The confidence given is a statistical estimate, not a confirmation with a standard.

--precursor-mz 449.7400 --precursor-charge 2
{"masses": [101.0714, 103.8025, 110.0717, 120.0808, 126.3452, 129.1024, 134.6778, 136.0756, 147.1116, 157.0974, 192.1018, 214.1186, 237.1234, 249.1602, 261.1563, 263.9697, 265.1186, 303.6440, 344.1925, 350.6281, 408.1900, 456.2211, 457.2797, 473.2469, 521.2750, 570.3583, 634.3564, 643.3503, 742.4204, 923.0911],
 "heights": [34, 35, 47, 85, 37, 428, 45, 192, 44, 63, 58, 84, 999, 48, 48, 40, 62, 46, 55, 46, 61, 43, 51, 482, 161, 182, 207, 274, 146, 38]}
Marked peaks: 129.1024 y1-H2O, 136.0756 Y immonium, 147.1116 y1, 237.1234 a2, 261.1563 y2, 265.1186 b2, 344.1925 y3-CH4SO, 408.1900 y3, 457.2797 y4-CH4SO, 521.2750 y4, 570.3583 y5-CH4SO, 634.3564 y5
Best hit: TYLIM(ox)NK
P(correct): 0.99
Next best: -
PTMs: oxidation on M5
Intensity explained: 60%
Backbone bonds with an ion: 5 of 6
From protein: Complement C3 (C3, P01024)
Termini: one end was not made by the enzyme
Stretches of unproven order: T1-Y2

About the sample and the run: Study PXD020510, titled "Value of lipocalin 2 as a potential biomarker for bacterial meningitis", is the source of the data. Sample organism: Homo sapiens. Experimental condition: material: cerebrospinal fluid. Enzymatic digestion was performed using trypsin. Spectrometer: Q Exactive HF.